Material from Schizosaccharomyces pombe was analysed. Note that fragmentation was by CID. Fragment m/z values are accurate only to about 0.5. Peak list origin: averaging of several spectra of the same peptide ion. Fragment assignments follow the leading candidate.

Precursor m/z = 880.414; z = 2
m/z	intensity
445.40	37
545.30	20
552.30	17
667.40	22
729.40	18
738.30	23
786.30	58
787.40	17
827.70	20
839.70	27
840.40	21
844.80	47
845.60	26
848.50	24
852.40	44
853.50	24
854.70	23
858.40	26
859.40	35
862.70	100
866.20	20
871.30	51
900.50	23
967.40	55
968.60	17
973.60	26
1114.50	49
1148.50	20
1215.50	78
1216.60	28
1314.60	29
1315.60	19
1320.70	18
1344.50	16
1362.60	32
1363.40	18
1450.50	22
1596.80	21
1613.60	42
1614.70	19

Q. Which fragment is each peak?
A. 552.30: y4 | 667.40: y5 | 738.30: y6 | 852.40: y7 | 967.40: y8 | 1114.50: y9 | 1215.50: y10 | 1362.60: y11 | 545.30: b5 | 1450.50: b13 | 1613.60: b14 | 1344.50: y11-H2O | 729.40: y12-H2O++ | 786.30: y13-H2O++ | 871.30: parent-H2O++ | 853.50: y7 iso1 | 968.60: y8 iso1 | 1216.60: y10 iso1 | 1363.40: y11 iso1 | 1614.70: b14 iso1

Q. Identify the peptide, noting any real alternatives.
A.
#1 GINLM[Oxidation]TFDNADELYK [99%]